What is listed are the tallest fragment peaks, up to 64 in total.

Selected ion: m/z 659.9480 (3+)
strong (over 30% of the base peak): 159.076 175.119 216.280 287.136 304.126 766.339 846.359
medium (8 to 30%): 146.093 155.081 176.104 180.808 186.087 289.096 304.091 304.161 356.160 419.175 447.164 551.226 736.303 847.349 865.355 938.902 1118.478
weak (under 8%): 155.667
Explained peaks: 175.119 is y1 +R, 551.226 is y4 +TC[Carbamidomethyl]D, 736.303 is y6 +GQ, 865.355 is y7 +E, 1118.478 is y10 +PGV, 766.339 is y13(2+) +PC[Carbamidomethyl]R, 846.359 is y14(2+) +C[Carbamidomethyl], 938.902 is y16(2+) +GQ, 159.076 is b2 +TG, 287.136 is b3 +Q, 447.164 is b4 +C[Carbamidomethyl], 847.349 is y7-H2O, 419.175 is a4, 155.081 is int. PG, 186.087 is int. GQ, 289.096 is int. QC[Carbamidomethyl]
Ranked matches:
1. TGQC[Carbamidomethyl]PC[Carbamidomethyl]RPGVEGQTC[Carbamidomethyl]DR | confident, 99%
Formula: C75H124N28O29S3
Calculated mass: 1976.8251 Da
Cleavages seen: 9 of 16
Protein: Laminin subunit gamma 3 (LAMC3, F1N0T1)
Species: Bos taurus
Observed mass: 1976.822 Da
Residues the ladder does not order: P5-R7, P8-V10, G12-Q13, T14-D16

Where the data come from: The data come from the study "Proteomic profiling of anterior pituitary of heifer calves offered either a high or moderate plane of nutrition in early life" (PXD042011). In terms of species, the sample is from Bos taurus. Sample details: material: anterior pituitary; time: 21 weeks of age. Protein cleavage by trypsin. Measured on Q Exactive HF (HCD).